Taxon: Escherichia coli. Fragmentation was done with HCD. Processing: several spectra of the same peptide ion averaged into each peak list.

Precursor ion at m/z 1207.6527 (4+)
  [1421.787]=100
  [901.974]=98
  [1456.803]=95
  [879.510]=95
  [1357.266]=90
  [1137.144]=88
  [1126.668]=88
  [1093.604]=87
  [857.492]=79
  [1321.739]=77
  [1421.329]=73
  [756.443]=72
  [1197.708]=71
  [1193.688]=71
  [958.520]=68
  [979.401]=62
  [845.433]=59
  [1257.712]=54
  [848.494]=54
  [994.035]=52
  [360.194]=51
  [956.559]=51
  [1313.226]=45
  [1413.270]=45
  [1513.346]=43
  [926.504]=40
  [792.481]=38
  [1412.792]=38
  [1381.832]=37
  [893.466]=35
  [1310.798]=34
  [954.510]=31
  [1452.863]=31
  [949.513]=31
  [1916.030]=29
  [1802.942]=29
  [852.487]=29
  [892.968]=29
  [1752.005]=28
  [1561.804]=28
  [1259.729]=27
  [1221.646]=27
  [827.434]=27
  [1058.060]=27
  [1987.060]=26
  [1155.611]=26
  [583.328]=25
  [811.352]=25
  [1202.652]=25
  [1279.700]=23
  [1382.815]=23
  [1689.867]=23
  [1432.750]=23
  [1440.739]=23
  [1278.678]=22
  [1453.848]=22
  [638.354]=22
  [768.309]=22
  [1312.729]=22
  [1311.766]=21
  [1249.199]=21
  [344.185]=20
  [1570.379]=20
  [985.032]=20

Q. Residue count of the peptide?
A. It has 45 residues.

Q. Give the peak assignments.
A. 756.443 y6+ | 857.492 y7+ +T | 956.559 y8+ +V | 1126.668 y10+ +GL | 1197.708 y11+ +A | 1310.798 y12+ +L | 1381.832 y13+ +A | 1452.863 y14+ +A | 1752.005 y17+ +GEL | 1137.144 y22++ | 1193.688 y23++ +L | 1257.712 y24++ +Q | 1357.266 y26++ +AQ | 1456.803 y28++ +AQ | 1513.346 y29++ +L | 792.481 b7+ | 879.510 b8+ +S | 1202.652 b11+ +PPE | 1432.750 b13+ +TE | 1561.804 b14+ +E | 1689.867 b15+ +Q | 845.433 b15++ | 1802.942 b16+ +L | 901.974 b16++ | 1916.030 b17+ +L | 958.520 b17++ | 1987.060 b18+ +A | 994.035 b18++ | 1058.060 b19++ +Q | 1093.604 b20++ +A | 1221.646 b22++ +QQ | 1249.199 y24-NH3++ | 1412.792 y27-NH3++ | 892.968 b16-H2O++ | 893.466 b16-NH3++ | 949.513 b17-H2O++ | 985.032 b18-H2O++ | 1382.815 y13+ iso1 | 1453.848 y14+ iso1

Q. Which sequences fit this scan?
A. SQPRPLLSPPETEEQLLAQAQQLSGYTLGELAALAGLVTPENLKR
Chance of being right: 99%

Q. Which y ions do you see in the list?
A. y6, y7, y8, y10, y11, y12, y13, y14, y17, y22, y23, y24, y26, y28 and y29.

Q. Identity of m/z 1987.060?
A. m/z 1987.060 is assigned as b18+, that is, the first 18 residues (SQPRPLLSPPETEEQLLA), charge 1+.